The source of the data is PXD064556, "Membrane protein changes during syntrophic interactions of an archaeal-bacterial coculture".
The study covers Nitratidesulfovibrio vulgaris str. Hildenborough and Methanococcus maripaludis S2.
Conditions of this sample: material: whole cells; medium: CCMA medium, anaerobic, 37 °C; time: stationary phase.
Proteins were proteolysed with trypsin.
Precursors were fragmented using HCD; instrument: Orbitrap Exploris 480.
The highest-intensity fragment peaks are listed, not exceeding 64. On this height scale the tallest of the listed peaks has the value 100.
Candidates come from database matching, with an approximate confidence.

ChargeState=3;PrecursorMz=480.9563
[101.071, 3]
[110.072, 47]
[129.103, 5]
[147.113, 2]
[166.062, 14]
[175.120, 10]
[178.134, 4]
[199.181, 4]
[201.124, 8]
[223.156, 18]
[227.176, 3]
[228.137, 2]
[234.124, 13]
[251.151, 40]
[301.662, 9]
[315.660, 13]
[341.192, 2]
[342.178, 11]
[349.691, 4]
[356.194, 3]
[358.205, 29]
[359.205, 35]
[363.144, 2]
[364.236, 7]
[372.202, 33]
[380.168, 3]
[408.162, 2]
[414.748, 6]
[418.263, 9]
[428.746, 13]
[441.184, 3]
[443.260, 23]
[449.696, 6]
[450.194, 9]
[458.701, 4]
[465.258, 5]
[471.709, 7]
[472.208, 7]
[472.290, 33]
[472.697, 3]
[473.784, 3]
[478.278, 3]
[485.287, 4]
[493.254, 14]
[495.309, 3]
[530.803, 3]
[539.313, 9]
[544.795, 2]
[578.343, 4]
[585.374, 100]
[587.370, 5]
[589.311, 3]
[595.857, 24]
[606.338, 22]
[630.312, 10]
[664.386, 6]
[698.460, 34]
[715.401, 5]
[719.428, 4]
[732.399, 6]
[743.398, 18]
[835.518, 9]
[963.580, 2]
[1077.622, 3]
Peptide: LHINQHIIIPSR [near certain, 99%]
Mods: none; Molecular formula: C65H109N21O16; Calculated mass: 1439.8361 Da; Matched intensity: 75%; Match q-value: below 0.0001; Source protein: Damage-control phosphatase ARMT1-like metal-binding domain-containing protein (DVU_1887, Q72AV3); Species: Nitratidesulfovibrio vulgaris; Order taken from the database: P10-S11
Fragment assignments: 101.071 is imm. Q, 110.072 is imm. H, 175.120 is y1, 199.181 is internal-II-CO, 223.156 is a2, 227.176 is internal-II, 228.137 is y4-NH3++, 251.151 is b2, 341.192 is y3-H2O, 342.178 is y3-NH3, 356.194 is internal-INQ, 359.205 is y3, 364.236 is b3, 372.202 is b6++, 380.168 is internal-NQH, 418.263 is y7++, 428.746 is b7++, 443.260 is y11+++, 472.290 is y4, 473.784 is y8-NH3++, 478.278 is b4, 485.287 is b8++, 493.254 is internal-HINQ, 530.803 is y9-NH3++, 539.313 is y9++, 578.343 is a5, 585.374 is y5, 589.311 is b5-NH3, 595.857 is y10++, 606.338 is b5, 664.386 is y11++, 698.460 is y6, 715.401 is a6, 743.398 is b6, 835.518 is y7, 963.580 is y8, 1077.622 is y9